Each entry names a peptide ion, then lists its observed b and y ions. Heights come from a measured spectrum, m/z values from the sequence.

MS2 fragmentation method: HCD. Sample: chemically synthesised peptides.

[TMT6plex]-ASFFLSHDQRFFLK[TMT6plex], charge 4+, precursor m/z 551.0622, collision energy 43
	301.207:130 (b(1))
	376.276:390 (y(1))
	388.239:509 (b(2))
	440.586:120 (y(8)^3)
	469.596:20 (y(9)^3)
	470.303:30 (y(5)^2)
	489.360:210 (y(2))
	534.332:769 (y(6)^2)
	535.308:999 (b(3))
	567.793:20 (b(8)^2)
	591.845:210 (y(7)^2)
	636.428:120 (y(3))
	660.375:200 (y(8)^2)
	682.376:559 (b(4))
	703.891:330 (y(9)^2)
	760.433:100 (y(10)^2)
	783.497:100 (y(4))
	795.460:90 (b(5))
	833.967:20 (y(11)^2)
	882.492:40 (b(6))

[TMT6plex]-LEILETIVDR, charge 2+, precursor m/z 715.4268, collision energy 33
	175.119:999 (y(1))
	343.254:330 (b(1))
	472.297:360 (b(2))
	585.381:250 (b(3))
	603.346:300 (y(5))
	698.465:100 (b(4))
	732.389:70 (y(6))
	827.508:330 (b(5))
	845.473:270 (y(7))
	928.555:400 (b(6))
	958.557:260 (y(8))
	1041.639:80 (b(7))
	1087.599:440 (y(9))
	1140.708:70 (b(8))
	1255.735:380 (b(9))

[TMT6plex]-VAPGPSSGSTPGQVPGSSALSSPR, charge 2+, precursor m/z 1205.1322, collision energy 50
	175.119:180 (y(1))
	272.172:180 (y(2))
	329.239:999 (b(1))
	359.204:60 (y(3))
	400.276:380 (b(2))
	446.236:60 (y(4))
	497.328:30 (b(3))
	554.350:90 (b(4))
	559.320:30 (y(5))
	630.357:40 (y(6))
	717.389:40 (y(7))
	738.435:20 (b(6))
	804.421:20 (y(8))
	861.442:20 (y(9))
	882.488:20 (b(8))
	958.495:190 (y(10))
	969.520:30 (b(9))
	1057.564:30 (y(11))
	1070.568:10 (b(10))
	1185.622:10 (y(12))
	1242.644:20 (y(13))
	1339.696:60 (y(14))

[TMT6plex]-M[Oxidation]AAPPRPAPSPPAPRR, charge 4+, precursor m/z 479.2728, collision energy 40
	175.119:999 (y(1))
	214.640:120 (y(3)^2)
	250.159:20 (y(4)^2)
	293.172:20 (y(8)^3)
	298.685:240 (y(5)^2)
	347.211:799 (y(6)^2)
	349.202:20 (y(10)^3)
	377.206:120 (b(1))
	390.727:80 (y(7)^2)
	428.273:340 (y(3))
	433.586:60 (y(12)^3)
	435.247:40 (b(6)^2)
	439.254:440 (y(8)^2)
	448.243:260 (b(2))
	465.937:300 (y(13)^3)
	489.616:140 (y(14)^3)
	499.310:160 (y(4))
	513.295:340 (y(15)^3)
	519.292:619 (b(8)^2)
	523.299:480 (y(10)^2)
	596.363:759 (y(5))
	611.334:280 (b(10)^2)
	649.876:100 (y(12)^2)
	693.415:240 (y(6))
	698.402:320 (y(13)^2)
	733.921:80 (y(14)^2)
	769.439:140 (y(15)^2)
	780.448:100 (y(7))
	792.432:20 (b(14)^2)
	877.500:100 (y(8))
	948.537:40 (y(9))
	1045.590:80 (y(10))

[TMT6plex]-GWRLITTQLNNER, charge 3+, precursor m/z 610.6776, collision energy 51
	175.119:999 (y(1))
	287.192:362 (b(1))
	304.162:66 (y(2))
	315.190:307 (b(3)^2)
	371.732:33 (b(4)^2)
	418.204:88 (y(3))
	428.274:44 (b(5)^2)
	473.271:351 (b(2))
	529.321:110 (b(7)^2)
	532.247:154 (y(4))
	593.351:165 (b(8)^2)
	629.372:55 (b(3))
	645.331:121 (y(5))
	773.390:77 (y(6))
	874.438:55 (y(7))
	975.485:99 (y(8))
	1057.636:44 (b(7))
	1088.569:44 (y(9))
	1185.694:33 (b(8))